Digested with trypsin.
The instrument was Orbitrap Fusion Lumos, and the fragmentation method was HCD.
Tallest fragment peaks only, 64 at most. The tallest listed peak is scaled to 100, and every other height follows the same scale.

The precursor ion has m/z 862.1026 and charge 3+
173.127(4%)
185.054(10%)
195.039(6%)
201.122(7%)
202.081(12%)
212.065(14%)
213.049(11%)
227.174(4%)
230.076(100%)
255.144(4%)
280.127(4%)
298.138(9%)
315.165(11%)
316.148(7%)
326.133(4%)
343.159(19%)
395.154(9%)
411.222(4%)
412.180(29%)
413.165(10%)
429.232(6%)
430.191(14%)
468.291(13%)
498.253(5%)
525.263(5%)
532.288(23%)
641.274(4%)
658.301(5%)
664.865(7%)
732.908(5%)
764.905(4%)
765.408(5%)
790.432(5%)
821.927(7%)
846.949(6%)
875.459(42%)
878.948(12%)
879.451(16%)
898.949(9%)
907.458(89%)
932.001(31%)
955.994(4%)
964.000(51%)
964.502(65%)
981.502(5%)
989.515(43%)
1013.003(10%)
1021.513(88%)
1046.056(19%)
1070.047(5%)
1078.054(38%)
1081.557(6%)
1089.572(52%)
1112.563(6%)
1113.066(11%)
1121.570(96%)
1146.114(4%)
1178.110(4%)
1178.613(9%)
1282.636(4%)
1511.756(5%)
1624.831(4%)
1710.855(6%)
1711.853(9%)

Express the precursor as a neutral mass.
M = (m/z − 1.00728) × 3 = 2583.286 Da.

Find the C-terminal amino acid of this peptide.
Arginine, symbol R.

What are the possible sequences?
DNISLDLGNNAEAVILREDM[Oxidation]LPR, 0.99

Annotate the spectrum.
173.127 [internal IS-CO] | 201.122 [internal IS] | 202.081 [a(2)] | 212.065 [b(2)-H2O] | 213.049 [b(2)-NH3] | 227.174 [internal IL] | 230.076 [b(2)] | 255.144 [y(2)-NH3] | 298.138 [internal SLD-H2O] | 315.165 [a(3)] | 316.148 [internal SLD] | 326.133 [b(3)-NH3] | 343.159 [b(3)] | 412.180 [b(4)-H2O] | 413.165 [b(4)-NH3] | 429.232 [internal ISLD] | 430.191 [b(4)] | 468.291 [y(4)-CH4SO] | 525.263 [b(5)-H2O] | 532.288 [y(4)] | 641.274 [b(6)-NH3] | 658.301 [b(6)] | 664.865 [y(11)^2] | 732.908 [y(13)-CH4SO^2] | 764.905 [y(13)^2] | 765.408 [y(13)^2 isotope] | 821.927 [y(14)^2] | 846.949 [y(15)-CH4SO^2] | 875.459 [y(16)-CH4SO^2] | 878.948 [y(15)^2] | 879.451 [y(15)^2 isotope] | 898.949 [y(16)-NH3^2] | 907.458 [y(16)^2] | 932.001 [y(17)-CH4SO^2] | 964.000 [y(17)^2] | 964.502 [y(17)^2 isotope] | 989.515 [y(18)-CH4SO^2] | 1013.003 [y(18)-NH3^2] | 1021.513 [y(18)^2] | 1046.056 [y(19)-CH4SO^2] | 1078.054 [y(19)^2] | 1089.572 [y(20)-CH4SO^2] | 1112.563 [y(20)-H2O^2] | 1113.066 [y(20)-NH3^2] | 1121.570 [y(20)^2] | 1146.114 [y(21)-CH4SO^2] | 1178.110 [y(21)^2] | 1178.613 [y(21)^2 isotope] | 1624.831 [y(14)-H2O]

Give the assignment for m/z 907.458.
The m/z 907.458 peak is y(16)^2, meaning the last 16 residues (GNNAEAVILREDMLPR), charge 2+.

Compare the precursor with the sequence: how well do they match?
By calculation the m/z is 862.1060, which means an error of -4.0 ppm.